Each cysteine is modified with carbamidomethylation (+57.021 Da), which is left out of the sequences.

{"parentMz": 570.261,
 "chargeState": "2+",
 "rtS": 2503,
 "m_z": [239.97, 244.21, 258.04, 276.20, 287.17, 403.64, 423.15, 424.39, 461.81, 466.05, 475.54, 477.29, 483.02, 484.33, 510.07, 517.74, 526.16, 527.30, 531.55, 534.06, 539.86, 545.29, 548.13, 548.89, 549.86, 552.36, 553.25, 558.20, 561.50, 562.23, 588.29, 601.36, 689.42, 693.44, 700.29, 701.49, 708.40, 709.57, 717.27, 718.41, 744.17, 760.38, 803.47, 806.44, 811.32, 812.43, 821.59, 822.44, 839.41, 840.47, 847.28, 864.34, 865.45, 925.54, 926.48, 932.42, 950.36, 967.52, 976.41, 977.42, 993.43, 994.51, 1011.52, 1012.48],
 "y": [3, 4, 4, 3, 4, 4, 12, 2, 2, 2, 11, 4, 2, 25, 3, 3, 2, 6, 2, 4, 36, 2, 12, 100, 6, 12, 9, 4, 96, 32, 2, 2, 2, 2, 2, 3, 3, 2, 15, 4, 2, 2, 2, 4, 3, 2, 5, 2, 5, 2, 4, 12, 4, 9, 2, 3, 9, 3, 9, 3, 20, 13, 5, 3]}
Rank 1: (+43.01)-EQMREFEK (confidence 0.90)
Chemical formula: C47H74N14O17S | Intensity explained: 51% | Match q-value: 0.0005 | Protein: Protein translocase subunit SecA (secA, P28366) | Location: 706-713
Peak labels:
258.04	y2-H2O
276.20	y2
423.15	y3
484.33	y7^2+
552.36	y4
561.50	precursor-H2O^2+
562.23	precursor-NH3^2+
588.29	b4
700.29	b5-NH3
708.40	y5
717.27	b5
718.41	b5 isotope
839.41	y6
840.47	y6 isotope
847.28	b6-NH3
864.34	b6
865.45	b6 isotope
950.36	y7-NH3
967.52	y7
976.41	b7-NH3
977.42	b7-NH3 isotope
993.43	b7
994.51	b7 isotope

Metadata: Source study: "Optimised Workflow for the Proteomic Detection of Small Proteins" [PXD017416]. The sample derives from Bacillus subtilis subsp. subtilis str. 168. The sample: strain: 168 trp+; material: cells; extract: Lys-C digest; method: LTQ Orbitrap Elite, CID. Fragmentation = CID. Fragment m/z values are accurate only to about 0.5.